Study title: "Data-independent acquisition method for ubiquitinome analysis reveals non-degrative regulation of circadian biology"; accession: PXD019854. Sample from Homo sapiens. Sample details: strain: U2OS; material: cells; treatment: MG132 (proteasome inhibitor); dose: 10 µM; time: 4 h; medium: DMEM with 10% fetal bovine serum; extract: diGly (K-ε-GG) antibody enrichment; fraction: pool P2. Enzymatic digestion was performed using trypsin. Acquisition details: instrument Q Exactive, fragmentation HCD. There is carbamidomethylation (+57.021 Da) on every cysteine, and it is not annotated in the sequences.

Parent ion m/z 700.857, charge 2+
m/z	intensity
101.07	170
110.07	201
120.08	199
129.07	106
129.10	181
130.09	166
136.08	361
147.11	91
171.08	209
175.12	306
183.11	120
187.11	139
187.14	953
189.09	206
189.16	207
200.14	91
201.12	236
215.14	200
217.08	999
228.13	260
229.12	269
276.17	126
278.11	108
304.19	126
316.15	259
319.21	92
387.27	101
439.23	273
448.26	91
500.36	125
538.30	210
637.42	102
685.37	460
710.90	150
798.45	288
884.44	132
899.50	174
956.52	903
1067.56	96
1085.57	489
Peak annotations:
- 175.12: y(1) +R
- 276.17: y(2) +T
- 439.23: y(3) +Y
- 538.30: y(4) +V
- 685.37: y(5) +F
- 798.45: y(6) +L
- 899.50: y(7) +T
- 956.52: y(8) +G
- 1085.57: y(9) +E
- 217.08: b(2) +TD
- 316.15: b(3) +V
- 1067.56: y(9)-H2O
- 189.09: a(2)
- 187.14: internal-TL-CO
- 201.12: internal-VE-CO
- 215.14: internal-TL
- 229.12: internal-VE
- 120.08: immonium F
- 136.08: immonium Y
Hits: {"TDVEGTLFVYTR": "99%"}
Modifications: none; Formula: C63H97N15O21; Matched intensity: 70%; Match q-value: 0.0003; Measured neutral mass: 1399.699 Da; Order not shown by the fragments: T1-D2